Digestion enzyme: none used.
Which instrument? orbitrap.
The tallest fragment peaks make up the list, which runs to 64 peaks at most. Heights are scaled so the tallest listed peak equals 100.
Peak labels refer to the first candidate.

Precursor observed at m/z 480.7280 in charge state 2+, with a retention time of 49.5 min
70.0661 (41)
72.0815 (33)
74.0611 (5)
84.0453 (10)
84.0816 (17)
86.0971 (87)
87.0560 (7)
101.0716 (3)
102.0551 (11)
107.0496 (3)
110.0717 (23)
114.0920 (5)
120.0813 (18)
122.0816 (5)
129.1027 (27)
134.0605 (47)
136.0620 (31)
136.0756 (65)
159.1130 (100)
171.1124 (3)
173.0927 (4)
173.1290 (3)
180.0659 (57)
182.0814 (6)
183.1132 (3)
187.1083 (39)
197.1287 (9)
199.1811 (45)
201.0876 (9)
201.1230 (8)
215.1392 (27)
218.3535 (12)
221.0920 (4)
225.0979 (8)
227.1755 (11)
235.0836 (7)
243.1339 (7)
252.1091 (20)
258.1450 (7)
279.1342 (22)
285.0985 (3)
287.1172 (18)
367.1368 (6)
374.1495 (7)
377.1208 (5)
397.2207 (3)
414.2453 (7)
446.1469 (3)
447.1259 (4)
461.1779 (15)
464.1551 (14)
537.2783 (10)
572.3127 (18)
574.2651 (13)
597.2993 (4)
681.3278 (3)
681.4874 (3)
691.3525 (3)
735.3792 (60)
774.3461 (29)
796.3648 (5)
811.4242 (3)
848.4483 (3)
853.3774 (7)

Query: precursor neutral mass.
It is 959.441 Da, since (m/z − 1.00728) × 2 gives that value.

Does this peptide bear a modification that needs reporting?
Nope.

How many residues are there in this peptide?
9 residues long.

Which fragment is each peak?
y2 +HM 287.1172
y3 +S 374.1495
y4 +S 461.1779
y5 +I 574.2651
y7 +AE 774.3461
b2 +SV 187.1083
b3 +A 258.1450
a2 159.1130
immonium V 72.0815
immonium E-H2O 84.0453
immonium L/I 86.0971
immonium E 102.0551
immonium H 110.0717

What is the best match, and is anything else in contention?
SVAEISSHM
Certainty: almost certain, 99%

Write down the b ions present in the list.
b2 and b3.

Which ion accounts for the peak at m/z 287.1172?
m/z 287.1172 corresponds to y2, i.e. the last 2 residues (HM), charge 1+.

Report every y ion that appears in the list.
y2, y3, y4, y5 and y7.